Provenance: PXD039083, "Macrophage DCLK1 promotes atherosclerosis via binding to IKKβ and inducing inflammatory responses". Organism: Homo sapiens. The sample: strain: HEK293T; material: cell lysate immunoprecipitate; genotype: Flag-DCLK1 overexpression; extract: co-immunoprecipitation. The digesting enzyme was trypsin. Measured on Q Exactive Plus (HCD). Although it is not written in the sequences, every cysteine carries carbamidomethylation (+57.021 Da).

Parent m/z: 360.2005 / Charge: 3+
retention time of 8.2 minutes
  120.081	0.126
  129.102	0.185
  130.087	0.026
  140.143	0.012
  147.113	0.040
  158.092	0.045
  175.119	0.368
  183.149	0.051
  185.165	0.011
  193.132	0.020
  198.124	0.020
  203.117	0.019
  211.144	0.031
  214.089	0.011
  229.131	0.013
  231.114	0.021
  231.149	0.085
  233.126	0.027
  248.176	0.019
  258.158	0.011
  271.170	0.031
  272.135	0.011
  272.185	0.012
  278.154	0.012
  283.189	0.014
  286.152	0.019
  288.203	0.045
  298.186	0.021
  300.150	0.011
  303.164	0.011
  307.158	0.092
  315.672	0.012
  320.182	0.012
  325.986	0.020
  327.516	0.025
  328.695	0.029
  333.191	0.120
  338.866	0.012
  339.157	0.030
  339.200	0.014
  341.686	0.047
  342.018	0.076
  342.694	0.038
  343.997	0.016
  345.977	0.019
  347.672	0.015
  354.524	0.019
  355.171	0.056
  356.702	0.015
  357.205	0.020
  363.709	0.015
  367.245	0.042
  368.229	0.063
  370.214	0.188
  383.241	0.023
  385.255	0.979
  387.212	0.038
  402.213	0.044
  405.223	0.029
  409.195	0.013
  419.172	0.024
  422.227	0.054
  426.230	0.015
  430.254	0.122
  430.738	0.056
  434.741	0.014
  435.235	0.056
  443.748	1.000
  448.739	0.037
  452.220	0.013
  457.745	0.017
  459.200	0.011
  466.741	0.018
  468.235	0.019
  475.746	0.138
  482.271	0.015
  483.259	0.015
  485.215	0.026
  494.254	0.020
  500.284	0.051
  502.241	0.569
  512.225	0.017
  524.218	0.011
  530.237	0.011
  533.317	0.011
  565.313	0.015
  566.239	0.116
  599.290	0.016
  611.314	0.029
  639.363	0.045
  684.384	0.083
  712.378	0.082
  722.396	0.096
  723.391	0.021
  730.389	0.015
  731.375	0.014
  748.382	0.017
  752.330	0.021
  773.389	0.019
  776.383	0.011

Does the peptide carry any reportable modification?
The answer is yes: oxidation on M3.

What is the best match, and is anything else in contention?
- KFM(+15.99)RDPIR - 99%

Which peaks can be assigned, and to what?
y7-CH4SO 2+ (443.748), y3 (385.255), y1 (175.119), y6-CH4SO 2+ (370.214), y7 2+ (475.746), immonium F (120.081), FM(+15.99)RD internal (566.239), y3-NH3 (368.229), y4 (500.284), y5-NH3 (639.363), y1-NH3 (158.092), y2 (288.203), y6 2+ (402.213), y3-H2O (367.245), b5-NH3 2+ (339.157), y5 2+ (328.695), M(+15.99)RD internal (419.172), y3 2+ (193.132), p-NH3 3+ (354.524), a2 (248.176), y7-H2O 2+ (466.741), b5 2+ (347.672), y4-H2O (482.271), y4-NH3 (483.259), p-CH4SO 3+ iso1 (339.200), y5-NH3 2+ (320.182), p-CH4SO 3+ (338.866), b2-H2O (258.158)

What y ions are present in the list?
y1, y2, y3, y4, y5, y6 and y7.